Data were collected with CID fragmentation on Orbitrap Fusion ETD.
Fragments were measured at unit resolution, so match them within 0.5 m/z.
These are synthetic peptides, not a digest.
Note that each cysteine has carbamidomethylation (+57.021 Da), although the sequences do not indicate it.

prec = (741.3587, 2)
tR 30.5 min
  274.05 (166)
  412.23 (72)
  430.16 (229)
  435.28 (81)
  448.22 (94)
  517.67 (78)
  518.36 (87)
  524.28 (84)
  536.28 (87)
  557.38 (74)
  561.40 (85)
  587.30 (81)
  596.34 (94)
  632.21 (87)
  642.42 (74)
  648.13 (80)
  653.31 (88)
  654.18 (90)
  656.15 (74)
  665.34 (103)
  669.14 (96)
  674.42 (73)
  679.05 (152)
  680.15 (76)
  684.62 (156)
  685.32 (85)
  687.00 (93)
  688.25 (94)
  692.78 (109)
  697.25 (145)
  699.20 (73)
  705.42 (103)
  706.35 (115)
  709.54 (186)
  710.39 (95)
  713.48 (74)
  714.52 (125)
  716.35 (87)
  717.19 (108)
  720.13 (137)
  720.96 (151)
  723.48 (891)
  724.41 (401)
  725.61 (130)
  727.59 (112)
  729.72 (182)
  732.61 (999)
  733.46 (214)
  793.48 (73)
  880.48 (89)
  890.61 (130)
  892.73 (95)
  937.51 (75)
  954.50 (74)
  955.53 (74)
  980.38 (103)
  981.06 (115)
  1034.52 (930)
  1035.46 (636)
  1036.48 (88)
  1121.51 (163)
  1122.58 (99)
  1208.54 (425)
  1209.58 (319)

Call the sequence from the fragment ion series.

Taking the precursor at m/z 741.3587 with its charge of 2+, we get a neutral mass of 1480.703 Da.

The y ladder begins at 19.018 (water plus a proton) and is read from the C-terminus:
y? 435.28: +416.26 = a gap, left open
y? 536.28: +101.00 = T
y? 665.34: +129.06 = E
y? 793.48: +128.14 = K/Q
y? 880.48: +87.00 = S
y? 937.51: +57.03 = G
y? 1034.52: +97.01 = P
y? 1121.51: +86.99 = S
y? 1208.54: +87.03 = S
From the last y ion to the intact peptide (MH+): 273.17 = a gap, perhaps C(+57.02) + L/I, or S + W

b series (read from the N-terminus; start 1.007, a proton):
b2 274.05: +273.04 = a gap, perhaps C(+57.02) + L/I, or S + W
b4 448.22: +174.17 = possibly S + S

What the steps support is <gap 273.04>SSPGS(K/Q)ET<gap 416.26>; they leave the rest open.

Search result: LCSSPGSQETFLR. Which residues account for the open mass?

273.04 Da is LC[+57.0215], whose residues add up to 273.115.
416.26 Da is FLR, whose residues add up to 416.254.
The whole peptide comes to 1480.698 Da, against 1480.703 measured.

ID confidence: 0.99
Labelled peaks: b2 at 274.05, b4-H2O at 430.16, y3 at 435.28, b4 at 448.22, y9²⁺ at 517.67, y4 at 536.28, y10²⁺ at 561.40, y5 at 665.34, parent-H2O²⁺ at 732.61, y6 at 793.48, y7 at 880.48, y8 at 937.51, y9 at 1034.52, y9 iso1 at 1035.46, y10 at 1121.51, y10 iso1 at 1122.58, y11 at 1208.54, y11 iso1 at 1209.58